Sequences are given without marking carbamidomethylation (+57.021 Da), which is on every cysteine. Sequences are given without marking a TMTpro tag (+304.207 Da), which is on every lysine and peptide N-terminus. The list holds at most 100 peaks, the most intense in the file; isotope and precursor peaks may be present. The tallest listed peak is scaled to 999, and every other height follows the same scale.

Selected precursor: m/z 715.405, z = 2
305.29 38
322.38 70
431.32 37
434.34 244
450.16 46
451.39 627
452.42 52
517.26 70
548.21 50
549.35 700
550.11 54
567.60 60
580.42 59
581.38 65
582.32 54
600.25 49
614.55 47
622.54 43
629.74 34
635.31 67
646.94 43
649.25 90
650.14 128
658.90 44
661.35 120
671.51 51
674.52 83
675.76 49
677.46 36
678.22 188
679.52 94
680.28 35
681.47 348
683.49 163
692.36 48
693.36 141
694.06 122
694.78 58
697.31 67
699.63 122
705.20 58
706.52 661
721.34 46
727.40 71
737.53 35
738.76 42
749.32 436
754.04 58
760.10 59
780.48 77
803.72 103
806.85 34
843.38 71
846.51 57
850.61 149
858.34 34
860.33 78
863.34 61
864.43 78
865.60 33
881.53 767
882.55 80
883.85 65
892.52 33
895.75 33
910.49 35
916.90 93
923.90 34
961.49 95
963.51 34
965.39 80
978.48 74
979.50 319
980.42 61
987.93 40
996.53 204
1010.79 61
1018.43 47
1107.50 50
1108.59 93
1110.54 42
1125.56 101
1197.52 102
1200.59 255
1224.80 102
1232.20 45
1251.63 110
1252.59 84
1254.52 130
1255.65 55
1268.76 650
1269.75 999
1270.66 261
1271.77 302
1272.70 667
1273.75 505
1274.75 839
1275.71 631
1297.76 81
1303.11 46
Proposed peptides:
- EDTVTEK 99%
Monoisotopic mass: 1428.7957 Da | Explained intensity: 33% | Cleavages seen: 6 of 6 | From protein: Ubiquitin-conjugating enzyme E2 variant 3 (UEVLD, Q8IX04) | Position in protein: 448-454 | Taxon: Homo sapiens | Measured neutral mass: 1428.795 Da | Residues the ladder does not order: none
What each peak is:
m/z 434.34: b1 or y1-NH3
m/z 451.39: y1
m/z 452.42: y1 isotope
m/z 549.35: b2
m/z 580.42: y2
m/z 681.47: y3
m/z 706.52: precursor-H2O 2+
m/z 749.32: b4
m/z 780.48: y4
m/z 850.61: b5
m/z 881.53: y5
m/z 882.55: y5 isotope
m/z 961.49: b6-H2O
m/z 978.48: y6-H2O
m/z 979.50: b6
m/z 980.42: b6 isotope
m/z 996.53: y6

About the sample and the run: The biological material was derived from Homo sapiens. Sample conditions: strain: HEK293T; material: cell lysate, soluble fraction after heating; treatment: thermal gradient 42-62 °C (PISA); fraction: 3. Peptides were produced with trypsin as the protease. For these measurements the instrument was Orbitrap Eclipse and fragmentation was done by CID. Fragment m/z values are accurate only to about 0.5.